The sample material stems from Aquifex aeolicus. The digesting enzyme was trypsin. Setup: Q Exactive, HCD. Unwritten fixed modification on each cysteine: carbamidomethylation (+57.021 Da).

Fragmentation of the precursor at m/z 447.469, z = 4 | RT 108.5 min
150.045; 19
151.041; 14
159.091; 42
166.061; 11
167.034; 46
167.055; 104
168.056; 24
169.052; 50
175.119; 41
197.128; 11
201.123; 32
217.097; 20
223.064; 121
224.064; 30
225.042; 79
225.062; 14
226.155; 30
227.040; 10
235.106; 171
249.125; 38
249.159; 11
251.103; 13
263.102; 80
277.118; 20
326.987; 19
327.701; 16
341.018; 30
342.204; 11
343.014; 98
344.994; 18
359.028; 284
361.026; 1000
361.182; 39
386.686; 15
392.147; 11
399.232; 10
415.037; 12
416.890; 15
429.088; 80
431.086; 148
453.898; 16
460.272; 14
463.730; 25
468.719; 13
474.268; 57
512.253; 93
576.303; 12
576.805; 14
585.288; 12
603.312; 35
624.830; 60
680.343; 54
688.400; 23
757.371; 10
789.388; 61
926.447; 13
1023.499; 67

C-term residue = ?
R (arginine).

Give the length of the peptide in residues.
Residues: 14.

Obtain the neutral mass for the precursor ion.
Neutral mass: 1785.847 Da; formula: (m/z − 1.00728) × 4.

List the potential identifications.
  FDFEPKPHWEIGER (high)

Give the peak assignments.
175.119 y1
361.182 y3
474.268 y4
603.312 y5
789.388 y6
926.447 y7
463.730 y7²⁺
1023.499 y8
512.253 y8²⁺
576.303 y9²⁺
624.830 y10²⁺
416.890 y10³⁺
263.102 b2
386.686 y6-NH3²⁺
680.343 y11-H2O²⁺
235.106 a2
392.147 internal DFE
159.091 W immonium
576.805 y9²⁺ isotope

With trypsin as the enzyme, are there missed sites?
No missed sites.